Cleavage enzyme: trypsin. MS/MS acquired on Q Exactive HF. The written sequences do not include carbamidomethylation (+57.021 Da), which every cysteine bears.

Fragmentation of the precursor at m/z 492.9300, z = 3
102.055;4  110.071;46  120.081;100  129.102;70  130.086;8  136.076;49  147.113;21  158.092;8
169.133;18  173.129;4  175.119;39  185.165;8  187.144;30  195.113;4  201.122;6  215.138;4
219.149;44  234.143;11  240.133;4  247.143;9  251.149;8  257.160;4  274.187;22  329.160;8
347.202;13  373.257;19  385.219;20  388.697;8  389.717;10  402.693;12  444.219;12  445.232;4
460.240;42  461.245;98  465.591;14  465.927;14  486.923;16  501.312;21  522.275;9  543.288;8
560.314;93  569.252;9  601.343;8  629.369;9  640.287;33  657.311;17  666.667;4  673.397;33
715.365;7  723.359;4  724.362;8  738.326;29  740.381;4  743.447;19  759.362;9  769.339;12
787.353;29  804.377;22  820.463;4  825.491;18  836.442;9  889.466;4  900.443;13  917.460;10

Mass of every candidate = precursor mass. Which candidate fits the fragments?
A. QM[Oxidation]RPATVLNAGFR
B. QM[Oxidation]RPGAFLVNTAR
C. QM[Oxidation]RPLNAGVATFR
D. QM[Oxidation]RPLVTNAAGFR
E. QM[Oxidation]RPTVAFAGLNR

(B)

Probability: 99%
Labelled peaks: imm F (120.081) | y1-NH3 (158.092) | y1 (175.119) | b6 2+ (329.160) | y3 (347.202) | b7 2+ (402.693) | y4-NH3 (444.219) | y4 (461.245) | p-H2O 3+ (486.923) | b5-CH4SO (522.275) | y5-NH3 (543.288) | y5 (560.314) | b5-NH3 (569.252) | y11 2+ (601.343) | b6-NH3 (640.287) | b6 (657.311) | y6 (673.397) | b7-CH4SO (740.381) | b7-NH3 (787.353) | b7 (804.377) | y7 (820.463) | a8 (889.466) | b8-NH3 (900.443) | b8 (917.460)